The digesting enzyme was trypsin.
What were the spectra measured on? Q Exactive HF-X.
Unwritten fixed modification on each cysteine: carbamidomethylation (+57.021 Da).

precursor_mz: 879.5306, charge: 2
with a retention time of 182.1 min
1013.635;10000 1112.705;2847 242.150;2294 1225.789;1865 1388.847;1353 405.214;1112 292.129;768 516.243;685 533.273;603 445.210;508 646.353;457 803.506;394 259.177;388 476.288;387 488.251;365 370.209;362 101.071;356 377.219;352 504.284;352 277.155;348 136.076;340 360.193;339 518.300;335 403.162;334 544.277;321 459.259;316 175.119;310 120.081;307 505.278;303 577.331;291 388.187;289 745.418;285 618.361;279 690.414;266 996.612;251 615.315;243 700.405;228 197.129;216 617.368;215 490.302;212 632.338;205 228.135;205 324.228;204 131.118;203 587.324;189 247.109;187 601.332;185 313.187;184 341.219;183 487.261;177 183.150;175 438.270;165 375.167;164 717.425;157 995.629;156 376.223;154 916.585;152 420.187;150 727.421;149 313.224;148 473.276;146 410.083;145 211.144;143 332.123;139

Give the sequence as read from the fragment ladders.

Precursor record: m/z 879.5306 | charge 2+ | neutral mass 1757.047 Da.

y ions read from the C-terminal end; the starting point is water plus a proton (19.018):
y1 175.119: +156.101 = R
y ion 476.288: +301.169 = unidentified residues
y ion 577.331: +101.043 = T
y ion 690.414: +113.083 = L/I
y ion 803.506: +113.092 = L/I
y ion 916.585: +113.079 = L/I
y ion 1013.635: +97.050 = P
y ion 1112.705: +99.070 = V
y ion 1225.789: +113.084 = L/I
y ion 1388.847: +163.058 = Y
Interval from the last y ion to the full peptide (MH+): 369.21 = unidentified residues

With a proton (1.007) as the starting point, the b ladder from the N-terminus reads:
b ion 242.150: +241.143 = a gap that could be L/I + Q
b ion 370.209: +128.059 = Q
b ion 533.273: +163.064 = Y
b ion 646.353: +113.080 = L/I
b ion 745.418: +99.065 = V

Sequence with mass gaps: {241.143}QYLVPLLLT{301.169}R. Mass does not tell L from I, so L stands for either.

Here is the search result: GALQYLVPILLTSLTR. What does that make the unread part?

241.143: GAL, 241.143 by calculation
301.169: SLT, 301.164 by calculation
Calculated mass 1757.045 Da; observed 1757.047 Da.

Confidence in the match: very high
Peaks accounted for:
101.071: a2+
136.076: Y immonium
175.119: y1+
183.150: int PI-CO
197.129: int VP
211.144: int PI
242.150: b3+
277.155: int YL
292.129: int QY
313.187: int ALQ
324.228: int PIL
370.209: b4+
376.223: int YLV
405.214: int LQY
459.259: y4-NH3+
473.276: int YLVP
476.288: y4+
504.284: int QYLV
505.278: a5+
516.243: b5-NH3+
518.300: int LQYL
533.273: b5+
577.331: y5+
618.361: a6+
646.353: b6+
690.414: y6+
717.425: a7+
727.421: b7-H2O+
745.418: b7+
803.506: y7+
916.585: y8+
995.629: y9-H2O+
996.612: y9-NH3+
1013.635: y9+
1112.705: y10+
1225.789: y11+
1388.847: y12+